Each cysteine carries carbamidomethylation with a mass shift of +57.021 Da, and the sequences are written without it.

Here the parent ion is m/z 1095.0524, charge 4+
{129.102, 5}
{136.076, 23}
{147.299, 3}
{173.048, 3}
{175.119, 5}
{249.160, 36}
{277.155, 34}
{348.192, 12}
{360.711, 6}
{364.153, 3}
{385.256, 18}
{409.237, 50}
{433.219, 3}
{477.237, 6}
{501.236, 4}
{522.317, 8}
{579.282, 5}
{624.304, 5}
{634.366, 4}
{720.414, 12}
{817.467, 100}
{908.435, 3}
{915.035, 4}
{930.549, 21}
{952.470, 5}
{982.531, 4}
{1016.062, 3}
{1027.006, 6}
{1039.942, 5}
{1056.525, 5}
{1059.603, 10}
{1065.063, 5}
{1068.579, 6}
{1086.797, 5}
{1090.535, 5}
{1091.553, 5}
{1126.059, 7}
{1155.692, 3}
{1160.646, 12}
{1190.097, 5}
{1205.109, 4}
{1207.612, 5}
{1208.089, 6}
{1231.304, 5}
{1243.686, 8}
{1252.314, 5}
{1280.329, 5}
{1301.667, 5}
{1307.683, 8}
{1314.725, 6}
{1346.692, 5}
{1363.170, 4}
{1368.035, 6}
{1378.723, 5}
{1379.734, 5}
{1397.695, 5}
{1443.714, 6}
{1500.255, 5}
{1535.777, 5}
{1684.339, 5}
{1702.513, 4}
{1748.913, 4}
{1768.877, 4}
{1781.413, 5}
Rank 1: YLAEFATGNDRKEAAENSLVAYKAASDIAM[Oxidation]TELPPTHPIR [0.90]
PTMs: oxidation on M30
Theoretical neutral mass: 4376.1747 Da
Mass error: +1.3 ppm
Matched intensity: 73%
Bond coverage: 18 of 39
Protein's organism: Homo sapiens
Measured neutral mass: 4376.180 Da
Residues the ladder does not order: Y1-L2, A6-V20, K23-D27, P35-T36, P38-I39
Ion assignments:
817.467 y7
409.237 y7^2+
249.160 a2
277.155 b2
136.076 Imm-Y
930.549 y8
385.256 y3
348.192 b3
720.414 y6
1160.646 y10
1059.603 y9
1307.683 y11
1243.686 y11-CH4SO
522.317 y4
1126.059 b21^2+
1314.725 y12-CH4SO
1443.714 b27^2+
360.711 y6^2+
477.237 b4
1379.734 y12 13C
1090.535 b20^2+
1535.777 b29^2+
1500.255 b28^2+
624.304 b5
1378.723 y12
175.119 y1
1397.695 y26-NH3^2+
982.531 y18^2+
433.219 int PPTH

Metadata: The specimen is from Homo sapiens. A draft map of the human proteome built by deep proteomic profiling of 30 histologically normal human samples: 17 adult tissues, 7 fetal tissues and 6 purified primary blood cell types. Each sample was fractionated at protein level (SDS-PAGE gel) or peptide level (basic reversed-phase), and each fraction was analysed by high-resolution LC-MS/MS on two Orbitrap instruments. Recorded for this sample: clinical group: histologically normal; time: fetal; material: ovary; extract: basic reversed-phase peptide fractionation; method: basic reversed-phase fractionation, LTQ Orbitrap Elite; fraction: 16. Proteins were cut into peptides with trypsin. Fragmentation used: HCD.